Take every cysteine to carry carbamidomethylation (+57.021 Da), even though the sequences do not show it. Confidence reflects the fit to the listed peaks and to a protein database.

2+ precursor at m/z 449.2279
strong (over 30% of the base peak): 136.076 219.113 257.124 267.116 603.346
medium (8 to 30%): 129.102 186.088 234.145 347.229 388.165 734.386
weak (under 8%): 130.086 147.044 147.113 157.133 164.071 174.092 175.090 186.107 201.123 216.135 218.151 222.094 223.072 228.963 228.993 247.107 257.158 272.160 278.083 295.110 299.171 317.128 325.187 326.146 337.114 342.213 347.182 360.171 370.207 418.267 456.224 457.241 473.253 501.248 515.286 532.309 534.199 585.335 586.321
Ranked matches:
  YMANAISK, probability 99%
Molecular formula: C39H64N10O12S
Calculated mass: 896.4426 Da
Error: -1.5 ppm
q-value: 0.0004
Neutral mass: 896.441 Da
Residues whose order the peaks leave open: none
Peak identities: y1 147.113, y2 234.145, y3 347.229, y4 418.267, y5 532.309, y6 603.346, y7 734.386, b2 295.110, y1-H2O 129.102, y1-NH3 130.086, y2-H2O 216.135, y4-NH3 2+ 201.123, y5-NH3 515.286, y6-H2O 585.335, y6-NH3 586.321, b5-NH3 534.199, a2 267.116, int AN 186.088, int ANA 257.124, int AIS 272.160, int NAI 299.171, int MAN 317.128, int ANAI 370.207, int MANA 388.165, Imm-Y 136.076

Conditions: The sample: organism: Metallosphaera javensis and Candidatus Micrarchaeota ARM-1; material: whole cells; treatment: co-culture with symbiont ARM-1. The peptides come from proteins digested with trypsin. Recorded with HCD fragmentation (instrument: Orbitrap Exploris 480).